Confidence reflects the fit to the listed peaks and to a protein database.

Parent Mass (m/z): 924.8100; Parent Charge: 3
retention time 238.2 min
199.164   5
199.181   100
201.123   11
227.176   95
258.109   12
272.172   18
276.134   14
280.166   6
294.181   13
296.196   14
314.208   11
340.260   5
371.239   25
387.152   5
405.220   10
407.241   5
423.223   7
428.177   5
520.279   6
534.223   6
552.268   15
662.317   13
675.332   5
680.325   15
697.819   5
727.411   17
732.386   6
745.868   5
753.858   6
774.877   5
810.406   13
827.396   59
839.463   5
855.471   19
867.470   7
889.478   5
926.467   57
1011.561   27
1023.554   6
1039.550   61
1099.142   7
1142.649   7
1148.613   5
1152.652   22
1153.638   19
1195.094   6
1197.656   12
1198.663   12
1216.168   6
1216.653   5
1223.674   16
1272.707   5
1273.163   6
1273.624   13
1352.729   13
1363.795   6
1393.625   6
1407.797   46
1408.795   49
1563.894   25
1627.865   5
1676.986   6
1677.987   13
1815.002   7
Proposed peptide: LLSATGESEKQFQEAIIVFQEEFK isolated at M+1, strong, 90%
Molecular formula: C126H195N29O41 | Theoretical neutral mass: 2770.4065 Da | Intensity explained: 58% | Bond coverage: 13 of 23 | Protein match: Tetraspanin-8 (TSPAN8, P19075) | Protein's organism: Homo sapiens
Ions assigned: a2+ 199.181, b2+ 227.176, y8+ 1039.550, y6+ 827.396, y7+ 926.467, y9+ 1152.652, y10+ 1223.674, y5+ 680.325, y4+ 552.268, b3-H2O+ 296.196, int(QF) 276.134, b15++ 810.406, y5-H2O+ 662.317, y2+ 294.181, y11+ 1352.729, int(QE) 258.109, int(LS) 201.123, b3+ 314.208, y3-H2O+ 405.220, y3+ 423.223, y12-NH3++ 732.386, int(FQEE) 534.223, y8++ 520.279, y13+ 1627.865, b14++ 774.877, int(QEE) 387.152

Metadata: The sample was taken from Homo sapiens. Conditions of this sample: material: colon mucosa biopsy (sigmoid); clinical group: ulcerative colitis (non-inflamed tissue); method: nanoLC C18, Q Exactive Plus, positive DDA, label-free. The sample was digested using trypsin. Peptides were fragmented with HCD.